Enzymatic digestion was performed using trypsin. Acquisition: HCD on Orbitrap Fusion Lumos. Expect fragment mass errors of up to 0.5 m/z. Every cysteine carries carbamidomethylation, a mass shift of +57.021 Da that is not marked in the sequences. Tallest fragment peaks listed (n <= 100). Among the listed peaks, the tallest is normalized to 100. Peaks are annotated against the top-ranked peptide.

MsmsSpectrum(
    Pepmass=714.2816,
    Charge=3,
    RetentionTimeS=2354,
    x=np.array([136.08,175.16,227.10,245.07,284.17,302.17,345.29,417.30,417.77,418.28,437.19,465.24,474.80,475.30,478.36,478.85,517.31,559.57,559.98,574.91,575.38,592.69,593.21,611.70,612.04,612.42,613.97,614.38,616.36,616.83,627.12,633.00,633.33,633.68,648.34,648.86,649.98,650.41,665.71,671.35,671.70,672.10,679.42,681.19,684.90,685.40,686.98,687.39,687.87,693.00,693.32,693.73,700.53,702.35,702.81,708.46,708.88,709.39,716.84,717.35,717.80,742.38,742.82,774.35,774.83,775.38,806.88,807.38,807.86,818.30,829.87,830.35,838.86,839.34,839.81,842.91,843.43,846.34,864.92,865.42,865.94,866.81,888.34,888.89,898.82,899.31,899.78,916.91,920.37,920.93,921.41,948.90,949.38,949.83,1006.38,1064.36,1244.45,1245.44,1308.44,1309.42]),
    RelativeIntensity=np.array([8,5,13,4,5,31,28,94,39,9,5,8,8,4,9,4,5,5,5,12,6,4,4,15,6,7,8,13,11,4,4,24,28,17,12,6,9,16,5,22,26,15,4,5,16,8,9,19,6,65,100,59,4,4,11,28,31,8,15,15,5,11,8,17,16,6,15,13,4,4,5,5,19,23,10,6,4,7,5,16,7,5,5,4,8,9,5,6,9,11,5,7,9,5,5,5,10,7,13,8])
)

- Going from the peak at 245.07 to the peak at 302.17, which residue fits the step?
  The separation is 57.10, consistent with glycine (G) at residue mass 57.02.

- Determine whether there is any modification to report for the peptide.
  Yes - carbamylation on the N-terminus and oxidation on M8.

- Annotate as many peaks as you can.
  175.16 -> y1 +R | 345.29 -> y3 +IG | 517.31 -> y5 +GD | 417.30 -> y7++ +CR | 474.80 -> y8++ +D | 574.91 -> y10++ +AE | 648.34 -> y11++ +M[Oxidation] | 716.84 -> y12++ +H | 478.36 -> y12+++ | 774.35 -> y13++ +D | 839.34 -> y14++ +E | 920.37 -> y15++ +Y | 949.38 -> y16++ +G | 633.33 -> y16+++ | 671.35 -> y17+++ +N | 245.07 -> b2 +[Carbamyl]-SN | 302.17 -> b3 +G | 465.24 -> b4 +Y | 846.34 -> b7 +EDH | 1064.36 -> b9 +M[Oxidation]A | 1308.44 -> b11 +ED | 899.31 -> b15++ | 227.10 -> b2-H2O | 284.17 -> b3-H2O | 136.08 -> immonium Y | 1309.42 -> b11 M+1

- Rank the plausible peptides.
  [Carbamyl]-SNGYEDHM[Oxidation]AEDCRGDIGR, high

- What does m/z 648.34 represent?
  Ion: y11++. m/z: 648.34. Corresponds to the last 11 residues (MAEDCRGDIGR), charge 2+.

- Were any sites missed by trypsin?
  1 in total, after R13.

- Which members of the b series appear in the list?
  b2, b3, b4, b7, b9, b11 and b15.